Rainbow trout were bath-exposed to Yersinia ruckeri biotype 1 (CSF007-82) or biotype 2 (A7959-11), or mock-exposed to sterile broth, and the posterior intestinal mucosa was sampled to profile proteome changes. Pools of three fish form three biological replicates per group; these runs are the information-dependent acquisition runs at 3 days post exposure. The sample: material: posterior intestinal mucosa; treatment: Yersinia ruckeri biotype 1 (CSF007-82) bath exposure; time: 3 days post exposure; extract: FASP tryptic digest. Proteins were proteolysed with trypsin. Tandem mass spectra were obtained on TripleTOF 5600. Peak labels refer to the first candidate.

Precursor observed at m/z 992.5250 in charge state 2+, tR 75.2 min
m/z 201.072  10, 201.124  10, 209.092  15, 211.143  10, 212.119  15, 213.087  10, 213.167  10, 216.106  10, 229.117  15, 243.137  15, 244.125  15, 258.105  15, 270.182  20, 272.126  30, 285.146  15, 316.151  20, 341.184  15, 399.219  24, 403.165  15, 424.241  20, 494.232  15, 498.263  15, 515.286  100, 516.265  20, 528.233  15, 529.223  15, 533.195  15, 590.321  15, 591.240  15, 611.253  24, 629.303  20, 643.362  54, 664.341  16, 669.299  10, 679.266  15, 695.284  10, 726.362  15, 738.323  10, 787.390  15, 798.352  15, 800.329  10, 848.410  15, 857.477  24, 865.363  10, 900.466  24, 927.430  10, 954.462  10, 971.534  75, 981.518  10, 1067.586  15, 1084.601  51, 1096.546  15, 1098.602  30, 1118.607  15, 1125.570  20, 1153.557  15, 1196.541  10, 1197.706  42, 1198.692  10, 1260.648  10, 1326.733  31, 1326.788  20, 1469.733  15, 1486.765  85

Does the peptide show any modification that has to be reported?
Yes, the peptide is modified: carbamidomethylation on C6.

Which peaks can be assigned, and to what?
y5 (515.286) | y6 +Q (643.362) | y8 +TL (857.477) | y9 +N (971.534) | y10 +I (1084.601) | y11 +L (1197.706) | y12 +E (1326.733) | y13 +C[Carbamidomethyl] (1486.765) | b3 +DGV (272.126) | b8 (900.466) | y5-NH3 (498.263) | y10-NH3 (1067.586) | y13-NH3 (1469.733) | a3 (244.125) | internal-EL (243.137) | internal-GVI (270.182) | internal-PGSV (341.184) | internal-LC[Carbamidomethyl]E (403.165)

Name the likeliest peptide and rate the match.
DGVILC[Carbamidomethyl]ELINTLQPGSVR
Assignment confidence: confident

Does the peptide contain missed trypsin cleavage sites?
None were missed.

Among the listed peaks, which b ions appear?
b3 and b8.

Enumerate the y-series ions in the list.
y5, y6, y8, y9, y10, y11, y12 and y13.

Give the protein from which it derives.
Calponin (LOC110486482, A0A060XQE9), residues 55 to 72; number of other genes with the same peptide: 1.